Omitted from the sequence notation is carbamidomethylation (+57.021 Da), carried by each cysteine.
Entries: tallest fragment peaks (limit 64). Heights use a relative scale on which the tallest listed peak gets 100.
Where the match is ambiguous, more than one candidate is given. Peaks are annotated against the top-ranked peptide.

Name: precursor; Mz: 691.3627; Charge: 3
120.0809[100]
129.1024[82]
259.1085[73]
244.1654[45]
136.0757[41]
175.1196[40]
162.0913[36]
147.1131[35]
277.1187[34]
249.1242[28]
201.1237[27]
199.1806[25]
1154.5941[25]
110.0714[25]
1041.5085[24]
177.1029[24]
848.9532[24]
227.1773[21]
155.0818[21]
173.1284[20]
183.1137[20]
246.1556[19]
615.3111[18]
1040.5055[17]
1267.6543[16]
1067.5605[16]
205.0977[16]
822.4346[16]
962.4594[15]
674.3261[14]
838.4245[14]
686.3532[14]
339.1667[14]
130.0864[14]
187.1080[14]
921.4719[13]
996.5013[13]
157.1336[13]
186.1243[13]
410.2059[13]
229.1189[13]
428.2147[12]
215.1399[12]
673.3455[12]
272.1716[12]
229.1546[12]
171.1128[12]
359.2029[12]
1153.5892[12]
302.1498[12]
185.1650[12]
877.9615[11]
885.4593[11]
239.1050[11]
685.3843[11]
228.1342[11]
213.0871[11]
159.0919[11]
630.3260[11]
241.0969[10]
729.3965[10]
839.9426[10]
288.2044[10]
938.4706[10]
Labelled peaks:
- y1, 147.1131
- y2, 244.1654
- y6, 685.3843
- y10, 1067.5605
- y12, 1267.6543
- y16++, 848.9532
- b2, 277.1187
- y1-H2O, 129.1024
- y1-NH3, 130.0864
- y16-H2O++, 839.9426
- b2-H2O, 259.1085
- a1, 162.0913
- a2, 249.1242
- internal PGF, 302.1498
- internal VDVN, 428.2147
- internal PGFKAE, 630.3260
- imm F, 120.0809
Shortlist:
1. (ac)-FSVPGFKAEGPEVDVNLPK [toss-up, 40%]

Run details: Taxonomy: Homo sapiens. The sample: material: integrin adhesion complexes from keratinocytes; time: 72 h culture; extract: DTBP-crosslinked integrin adhesion complex isolation, in-gel trypsin digestion. Cleavage enzyme: trypsin. Run on Q Exactive HF.